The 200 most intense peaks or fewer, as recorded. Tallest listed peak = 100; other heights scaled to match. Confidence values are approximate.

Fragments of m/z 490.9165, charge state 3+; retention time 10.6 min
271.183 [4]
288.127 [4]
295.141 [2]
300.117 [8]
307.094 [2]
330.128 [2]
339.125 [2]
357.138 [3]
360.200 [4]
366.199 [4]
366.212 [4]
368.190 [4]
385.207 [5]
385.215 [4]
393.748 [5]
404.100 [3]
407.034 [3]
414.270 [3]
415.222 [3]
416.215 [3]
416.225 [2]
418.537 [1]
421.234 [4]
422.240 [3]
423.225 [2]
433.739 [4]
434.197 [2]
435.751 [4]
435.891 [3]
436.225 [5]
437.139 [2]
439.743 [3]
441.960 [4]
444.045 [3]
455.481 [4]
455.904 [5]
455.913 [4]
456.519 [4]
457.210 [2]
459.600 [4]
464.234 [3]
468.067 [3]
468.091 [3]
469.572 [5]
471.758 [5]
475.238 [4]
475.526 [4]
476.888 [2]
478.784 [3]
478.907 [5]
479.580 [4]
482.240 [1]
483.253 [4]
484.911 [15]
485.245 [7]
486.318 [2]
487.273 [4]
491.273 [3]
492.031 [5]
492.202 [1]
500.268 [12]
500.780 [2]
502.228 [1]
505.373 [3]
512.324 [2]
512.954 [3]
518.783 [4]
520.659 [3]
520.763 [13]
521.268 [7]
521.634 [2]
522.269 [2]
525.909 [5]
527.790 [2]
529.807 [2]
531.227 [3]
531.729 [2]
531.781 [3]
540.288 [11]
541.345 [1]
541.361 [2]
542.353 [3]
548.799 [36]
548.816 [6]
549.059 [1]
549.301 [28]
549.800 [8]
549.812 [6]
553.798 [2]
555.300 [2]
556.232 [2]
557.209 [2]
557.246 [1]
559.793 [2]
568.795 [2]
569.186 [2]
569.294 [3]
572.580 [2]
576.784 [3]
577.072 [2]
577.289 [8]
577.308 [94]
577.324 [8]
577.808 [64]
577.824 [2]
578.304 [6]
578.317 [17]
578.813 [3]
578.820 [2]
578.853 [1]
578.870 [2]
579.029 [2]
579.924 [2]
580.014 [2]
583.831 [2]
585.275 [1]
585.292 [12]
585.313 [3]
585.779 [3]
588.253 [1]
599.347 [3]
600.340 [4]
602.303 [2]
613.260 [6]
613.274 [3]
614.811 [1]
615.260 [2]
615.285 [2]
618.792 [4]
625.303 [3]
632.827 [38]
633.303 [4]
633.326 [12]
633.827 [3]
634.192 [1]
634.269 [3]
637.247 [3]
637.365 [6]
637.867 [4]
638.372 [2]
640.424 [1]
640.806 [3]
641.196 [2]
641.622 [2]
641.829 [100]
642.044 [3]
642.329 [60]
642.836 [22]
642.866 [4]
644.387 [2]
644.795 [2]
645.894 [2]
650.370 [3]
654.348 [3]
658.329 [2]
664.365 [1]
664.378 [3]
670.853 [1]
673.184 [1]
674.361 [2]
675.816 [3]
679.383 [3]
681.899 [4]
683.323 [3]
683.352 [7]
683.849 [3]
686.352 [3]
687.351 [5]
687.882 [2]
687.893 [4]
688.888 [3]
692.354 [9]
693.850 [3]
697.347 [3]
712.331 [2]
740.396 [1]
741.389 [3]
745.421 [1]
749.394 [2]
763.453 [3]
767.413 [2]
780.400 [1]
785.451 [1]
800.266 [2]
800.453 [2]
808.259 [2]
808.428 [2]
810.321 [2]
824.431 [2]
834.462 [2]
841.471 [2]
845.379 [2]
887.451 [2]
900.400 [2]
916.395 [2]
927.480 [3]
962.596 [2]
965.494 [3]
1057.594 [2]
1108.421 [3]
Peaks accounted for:
541.36 → y4
271.18 → y4^2+
841.47 → y7
421.23 → y7^2+
471.76 → y8^2+
500.27 → y9^2+
548.80 → y10^2+
577.31 → y11^2+
385.21 → y11^3+
641.83 → y12^2+
692.35 → y13^2+
767.41 → y6-17
824.43 → y7-17
540.29 → y10-17^2+
568.80 → y11-17^2+
632.83 → y12-18^2+
683.35 → y13-18^2+
300.12 → b3-18
357.14 → b4-18
484.91 → parent-18^3+
485.25 → parent-18^3+ M+1
549.30 → y10^2+ M+1
549.80 → y10^2+ M+2
577.81 → y11^2+ M+1
578.30 → y11^2+ M+2
633.33 → y12-18^2+ M+1
633.83 → y12-18^2+ M+2
642.33 → y12^2+ M+1
642.84 → y12^2+ M+2
683.85 → y13-18^2+ M+1
Call: STEGPGTGQDRPRL
Confidence: 99%
Other possibilities: n/a
Monoisotopic mass: 1469.7223 Da; Source protein: Sterol 26-hydroxylase, mitochondrial (Cyp27a1, Q9DBG1); Residues: 43-56; Species: Mus musculus; Neutral mass: 1469.728 Da

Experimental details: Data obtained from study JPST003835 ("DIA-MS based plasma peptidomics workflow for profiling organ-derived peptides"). The sample was prepared from Mus musculus. Enzyme field: none; sample not digested. The instrument in this experiment was timsTOF HT.